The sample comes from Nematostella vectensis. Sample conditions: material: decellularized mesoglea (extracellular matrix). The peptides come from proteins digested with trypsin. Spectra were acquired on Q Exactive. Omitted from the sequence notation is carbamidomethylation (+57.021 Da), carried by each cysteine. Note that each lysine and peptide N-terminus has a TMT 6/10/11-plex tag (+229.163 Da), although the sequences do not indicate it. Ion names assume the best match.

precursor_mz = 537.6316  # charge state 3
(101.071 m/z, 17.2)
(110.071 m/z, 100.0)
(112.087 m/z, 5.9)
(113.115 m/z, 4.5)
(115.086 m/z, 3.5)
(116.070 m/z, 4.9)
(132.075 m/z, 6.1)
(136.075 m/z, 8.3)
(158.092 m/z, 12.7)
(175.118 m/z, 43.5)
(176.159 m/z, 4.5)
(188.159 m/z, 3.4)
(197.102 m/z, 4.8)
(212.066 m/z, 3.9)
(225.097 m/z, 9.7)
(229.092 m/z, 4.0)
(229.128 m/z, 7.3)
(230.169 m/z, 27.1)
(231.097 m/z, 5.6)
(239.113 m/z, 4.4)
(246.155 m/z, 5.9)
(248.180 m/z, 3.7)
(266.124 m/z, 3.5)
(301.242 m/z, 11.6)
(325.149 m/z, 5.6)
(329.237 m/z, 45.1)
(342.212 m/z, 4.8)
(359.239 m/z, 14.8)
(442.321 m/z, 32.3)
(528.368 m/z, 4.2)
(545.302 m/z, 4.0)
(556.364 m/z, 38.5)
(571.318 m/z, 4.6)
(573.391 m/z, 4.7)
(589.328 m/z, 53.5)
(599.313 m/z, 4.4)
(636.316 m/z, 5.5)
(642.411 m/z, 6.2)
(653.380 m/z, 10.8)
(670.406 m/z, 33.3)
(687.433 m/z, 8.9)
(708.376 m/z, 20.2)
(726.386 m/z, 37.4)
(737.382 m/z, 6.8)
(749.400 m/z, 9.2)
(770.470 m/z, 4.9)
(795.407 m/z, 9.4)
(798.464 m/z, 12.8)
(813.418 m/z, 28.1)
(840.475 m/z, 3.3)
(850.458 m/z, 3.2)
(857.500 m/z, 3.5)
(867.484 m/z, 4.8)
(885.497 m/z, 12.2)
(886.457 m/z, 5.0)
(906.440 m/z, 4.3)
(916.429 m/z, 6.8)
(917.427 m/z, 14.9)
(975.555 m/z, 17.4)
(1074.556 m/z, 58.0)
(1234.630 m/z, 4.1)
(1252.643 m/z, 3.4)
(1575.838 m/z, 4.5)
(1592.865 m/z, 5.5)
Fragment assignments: y1 +R at 175.118, y2 +A at 246.155, y3 +L at 359.239, y5 +TE at 589.328, y6 +H at 726.386, y7 +S at 813.418, b1 +V at 329.237, b2 +L at 442.321, b3 +N at 556.364, b4 +N at 670.406, b5 +Q at 798.464, b6 +S at 885.497, b9 +HTE at 1252.643, y1-NH3 at 158.092, y2-NH3 at 229.128, y3-NH3 at 342.212, y5-H2O at 571.318, y6-H2O at 708.376, y7-H2O at 795.407, b4-NH3 at 653.380, b6-H2O at 867.484, b9-H2O at 1234.630, a1 at 301.242, a3 at 528.368, a4 at 642.411, a5 at 770.470, a6 at 857.500, int(SH-CO) at 197.102, int(SH) at 225.097, int(NN) at 229.092, int(TE) at 231.097, int(HT) at 239.113, imm Q at 101.071, imm H at 110.071, imm R-NH3 at 112.087, intact tag at 230.169
Top candidate: VLNNQSHTELAR (99%)
Elemental formula: C65[13C]4H116N21[15N]O22; Calculated monoisotopic mass: 1609.8739 Da; Error: -0.6 ppm; Matched intensity: 75%; Observed mass: 1609.873 Da